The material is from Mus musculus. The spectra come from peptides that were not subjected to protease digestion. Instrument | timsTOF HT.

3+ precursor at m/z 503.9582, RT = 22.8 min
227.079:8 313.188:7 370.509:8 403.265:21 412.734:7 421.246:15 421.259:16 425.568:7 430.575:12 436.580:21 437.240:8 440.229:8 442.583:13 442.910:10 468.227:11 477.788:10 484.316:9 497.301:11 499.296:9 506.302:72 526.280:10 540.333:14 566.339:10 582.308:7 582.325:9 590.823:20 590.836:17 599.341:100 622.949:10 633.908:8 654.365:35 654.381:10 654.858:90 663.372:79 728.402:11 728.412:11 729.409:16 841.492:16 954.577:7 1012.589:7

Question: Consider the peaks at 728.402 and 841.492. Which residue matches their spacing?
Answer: The spacing of 113.090 matches leucine or isoleucine (L/I), whose residue mass is 113.084.

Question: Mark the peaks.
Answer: b3 313.188, y3 403.265, y7-NH3++ 412.734, y7++ 421.246, y11+++ 442.583, y8++ 477.788, y9-H2O++ 497.301, y9++ 506.302, y4 540.333, y10-NH3++ 590.823, y10++ 599.341, y11-H2O++ 654.365, y11-NH3++ 654.858, y11++ 663.372, y6 728.402, y7 841.492, y8 954.577

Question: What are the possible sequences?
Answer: ALQWGLLSTHQKK, probability 99%